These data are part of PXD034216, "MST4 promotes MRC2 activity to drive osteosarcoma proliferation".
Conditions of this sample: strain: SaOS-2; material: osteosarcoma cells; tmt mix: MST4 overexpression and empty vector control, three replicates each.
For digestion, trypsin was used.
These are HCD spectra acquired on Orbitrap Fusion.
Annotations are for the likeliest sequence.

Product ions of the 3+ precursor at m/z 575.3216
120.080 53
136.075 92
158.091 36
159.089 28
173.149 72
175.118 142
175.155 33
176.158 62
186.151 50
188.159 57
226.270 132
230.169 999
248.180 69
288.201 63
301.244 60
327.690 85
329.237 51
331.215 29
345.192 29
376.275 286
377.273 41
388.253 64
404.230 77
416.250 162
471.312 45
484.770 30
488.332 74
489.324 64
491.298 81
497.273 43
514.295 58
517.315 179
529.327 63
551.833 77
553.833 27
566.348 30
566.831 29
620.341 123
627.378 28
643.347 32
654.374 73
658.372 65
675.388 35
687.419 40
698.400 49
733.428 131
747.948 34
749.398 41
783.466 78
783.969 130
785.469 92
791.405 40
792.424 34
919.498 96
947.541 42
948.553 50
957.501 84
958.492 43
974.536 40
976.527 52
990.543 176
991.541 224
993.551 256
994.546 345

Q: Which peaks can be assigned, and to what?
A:
y1 +R: 175.118
y2 +L: 288.201
y4 +PE: 514.295
y8: 957.501
b2 +[+229.1629]-SS: 404.230
b3 +I: 517.315
b4 +H: 654.374
b4++: 327.690
b7++ +ISN: 484.770
y1-NH3: 158.091
y4-NH3: 497.273
a3: 489.324
cleaved tag: 230.169

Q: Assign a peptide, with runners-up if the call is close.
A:
1) [+229.1629]-SSIHISNLEPELR [secure]

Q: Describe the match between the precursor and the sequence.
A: The theoretical value, m/z 575.3229, yields a relative error of -2.2 ppm.